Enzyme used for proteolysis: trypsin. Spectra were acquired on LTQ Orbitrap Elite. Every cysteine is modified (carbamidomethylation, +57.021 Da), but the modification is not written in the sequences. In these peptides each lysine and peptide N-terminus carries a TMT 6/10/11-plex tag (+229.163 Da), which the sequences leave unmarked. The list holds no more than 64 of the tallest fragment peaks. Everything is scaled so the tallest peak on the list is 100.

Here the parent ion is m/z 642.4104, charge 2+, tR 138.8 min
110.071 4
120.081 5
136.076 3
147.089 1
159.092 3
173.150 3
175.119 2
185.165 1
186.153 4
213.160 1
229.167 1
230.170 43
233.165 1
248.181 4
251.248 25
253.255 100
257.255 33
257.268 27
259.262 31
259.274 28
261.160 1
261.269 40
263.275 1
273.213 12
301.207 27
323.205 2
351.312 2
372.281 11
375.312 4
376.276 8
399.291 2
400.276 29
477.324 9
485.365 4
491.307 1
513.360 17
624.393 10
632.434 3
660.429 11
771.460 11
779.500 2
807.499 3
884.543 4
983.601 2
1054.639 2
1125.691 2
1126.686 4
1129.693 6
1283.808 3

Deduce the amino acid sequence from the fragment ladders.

The precursor m/z of 642.4104 at charge 2+ translates to a neutral mass of 1282.806 Da.

For the y series, read from the C-terminus and start from water plus a proton (19.018):
y1 376.276: +357.258 = K(+229.16)
y2 477.324: +101.048 = T
y3 624.393: +147.069 = F
y4 771.460: +147.067 = F
y5 884.543: +113.083 = L/I
Gap between the last y ion and the whole peptide (MH+): 399.27 = a gap (could be A + V, or G + L/I, after taking off the terminal +229.16, in either order)

Here is the b series, read from the N-terminus and starting from a proton (1.007):
b1 301.207: +300.200 = A with the terminal +229.16
b2 400.276: +99.069 = V
b3 513.360: +113.084 = L/I
b4 660.429: +147.069 = F
b5 807.499: +147.070 = F
From: last b ion; to: whole peptide (MH+ - H2O); difference: 458.30 = a gap (could be K(+229.16) + T, in either order)

Assigned peptide AVIFFTK, theoretical mass 1282.805 Da. Telling L from I takes more than these masses.

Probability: 0.99
Matched peaks: 230.17 intact tag, 400.28 b2, 301.21 b1, 513.36 b3, 273.21 a1, 372.28 a2, 660.43 b4, 771.46 y4, 624.39 y3, 477.32 y2, 376.28 y1, 120.08 imm. F, 884.54 y5, 485.37 a3, 1283.81 p, 807.50 b5, 632.43 a4, 779.50 a5